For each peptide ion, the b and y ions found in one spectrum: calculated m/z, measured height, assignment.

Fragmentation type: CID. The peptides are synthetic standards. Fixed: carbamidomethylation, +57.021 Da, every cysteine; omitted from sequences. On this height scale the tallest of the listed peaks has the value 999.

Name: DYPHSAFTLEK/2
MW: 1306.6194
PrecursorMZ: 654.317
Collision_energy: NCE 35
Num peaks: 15
279.098 10 b2
466.745 190 y8++
490.287 20 y4
513.209 30 b4
515.272 999 y9++
596.803 180 y10++
600.241 20 b5
637.356 40 y5
708.393 40 y6
795.425 190 y7
818.347 10 b7
932.484 80 y8
1029.536 110 y9
1032.479 10 b9
1161.521 30 b10

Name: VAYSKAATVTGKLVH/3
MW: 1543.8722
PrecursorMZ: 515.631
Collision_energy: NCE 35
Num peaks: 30
156.077 50 y1
171.113 50 b2
255.145 20 y2
277.176 20 y5++
327.700 120 y6++
334.176 10 b3
368.229 30 y3
377.235 30 y7++
421.208 10 b4
427.758 30 y8++
463.277 20 y9++
496.324 40 y4
498.795 50 y10++
549.303 10 b5
553.346 130 y5
562.843 90 y11++
606.359 140 y12++
620.340 10 b6
645.874 50 b13++
654.393 220 y6
687.891 999 y13++
691.377 20 b7
695.409 130 b14++
723.409 320 y14++
753.462 30 y7
792.425 60 b8
854.509 20 y8
891.493 50 b9
925.547 10 y9
996.584 10 y10